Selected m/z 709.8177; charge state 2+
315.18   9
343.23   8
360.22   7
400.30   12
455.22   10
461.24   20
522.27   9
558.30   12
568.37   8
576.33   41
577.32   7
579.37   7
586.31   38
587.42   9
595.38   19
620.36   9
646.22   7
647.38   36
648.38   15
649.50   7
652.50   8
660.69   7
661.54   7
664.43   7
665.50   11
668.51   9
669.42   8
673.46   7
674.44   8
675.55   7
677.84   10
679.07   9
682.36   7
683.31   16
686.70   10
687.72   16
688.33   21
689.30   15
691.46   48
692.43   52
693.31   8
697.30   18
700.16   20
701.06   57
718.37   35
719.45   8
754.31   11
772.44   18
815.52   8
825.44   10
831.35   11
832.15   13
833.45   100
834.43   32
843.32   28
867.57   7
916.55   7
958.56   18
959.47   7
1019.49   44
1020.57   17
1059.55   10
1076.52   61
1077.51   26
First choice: GGDLGWDAADTANR 0.99
Modified residues: none; Chemical formula: C58H87N19O23; Monoisotopic mass: 1417.6222 Da; Precursor error: -1.0 ppm; Bond coverage: 9 of 13; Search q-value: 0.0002; Neutral mass: 1417.621 Da; Residues whose order the peaks leave open: G1-D3, A12-R14
Labelled peaks:
315.18  a4
360.22  y3
400.30  b5
461.24  y4
558.30  a6 or y5-H2O
568.37  b6-H2O
576.33  y5
577.32  y5 13C
586.31  b6
587.42  b6 13C
595.38  y11++
647.38  y6
648.38  y6 13C
683.31  b7-H2O
701.06  p-H2O++
718.37  y7
719.45  y7 13C
754.31  b8-H2O
772.44  b8
825.44  b9-H2O
833.45  y8
834.43  y8 13C
843.32  b9
958.56  b10
959.47  b10 13C
1019.49  y9
1020.57  y9 13C
1059.55  b11
1076.52  y10
1077.51  y10 13C

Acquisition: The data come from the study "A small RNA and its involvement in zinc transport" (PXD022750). Sample from Haloferax volcanii. Sample details: strain: H66; genotype: wild type; material: cells; extract: cytosolic fraction; medium: Hv-Ca medium with uracil; time: exponential phase (OD650 0.6-0.74). The enzyme used for digestion was trypsin. Fragmentation was carried out by CID, with LTQ Orbitrap Velos as the instrument. Fragment m/z values are accurate only to about 0.5.